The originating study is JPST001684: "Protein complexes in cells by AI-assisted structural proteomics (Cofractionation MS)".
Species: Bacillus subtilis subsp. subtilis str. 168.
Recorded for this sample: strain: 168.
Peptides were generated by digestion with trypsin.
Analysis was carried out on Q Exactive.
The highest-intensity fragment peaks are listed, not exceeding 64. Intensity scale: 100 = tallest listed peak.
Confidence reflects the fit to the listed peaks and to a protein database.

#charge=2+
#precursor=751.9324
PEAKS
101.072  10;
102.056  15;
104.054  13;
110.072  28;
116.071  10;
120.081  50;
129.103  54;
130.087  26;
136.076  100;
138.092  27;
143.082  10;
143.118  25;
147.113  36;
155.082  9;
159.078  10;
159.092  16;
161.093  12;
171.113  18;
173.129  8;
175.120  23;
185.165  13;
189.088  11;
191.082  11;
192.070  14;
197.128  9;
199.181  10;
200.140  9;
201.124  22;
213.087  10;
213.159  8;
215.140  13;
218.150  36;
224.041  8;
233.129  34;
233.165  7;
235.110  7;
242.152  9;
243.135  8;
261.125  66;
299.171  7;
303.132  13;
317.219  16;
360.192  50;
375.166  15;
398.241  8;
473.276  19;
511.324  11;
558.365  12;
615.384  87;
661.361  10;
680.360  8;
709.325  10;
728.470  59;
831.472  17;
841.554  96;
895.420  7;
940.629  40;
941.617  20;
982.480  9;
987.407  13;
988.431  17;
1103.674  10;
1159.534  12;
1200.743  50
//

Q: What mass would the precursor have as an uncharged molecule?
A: Subtract 1.00728 from the m/z and multiply the result by 2: 1501.850 Da.

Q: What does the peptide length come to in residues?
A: 15 amino acid residues.

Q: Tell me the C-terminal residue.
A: K = lysine.

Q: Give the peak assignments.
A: {"y1+": 147.113, "y2+": 218.150, "y3+": 317.219, "y6+": 558.365, "y7+": 615.384, "y8+": 728.470, "y9+": 841.554, "y10+": 940.629, "y11+": 1103.674, "y12+": 1200.743, "b2+": 189.088, "b3+": 303.132, "y1-H2O+": 129.103, "y1-NH3+": 130.087, "y2-H2O+": 200.140, "y2-NH3+": 201.124, "a2+": 161.093, "internal IG-CO": 143.118, "internal IG": 171.113, "internal VL-CO": 185.165, "internal VL": 213.159, "internal PY-CO": 233.129, "internal IGA": 242.152, "internal PY": 261.125, "internal IGAG": 299.171, "internal PYV": 360.192, "internal NPY": 375.166, "internal PYVL": 473.276, "Y immonium": 136.076}

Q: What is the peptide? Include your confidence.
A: TSNPYVLIGAGLVAK 99%

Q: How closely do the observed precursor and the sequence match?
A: The calculated m/z equals 751.9325; accordingly, the error equals -0.1 ppm.

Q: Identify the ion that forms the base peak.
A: The peak at m/z 136.076 is Y immonium: the immonium ion of tyrosine.

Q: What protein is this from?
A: Aconitate hydratase A (citB, P09339), residues 453 to 467.

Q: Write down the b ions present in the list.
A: b2 and b3.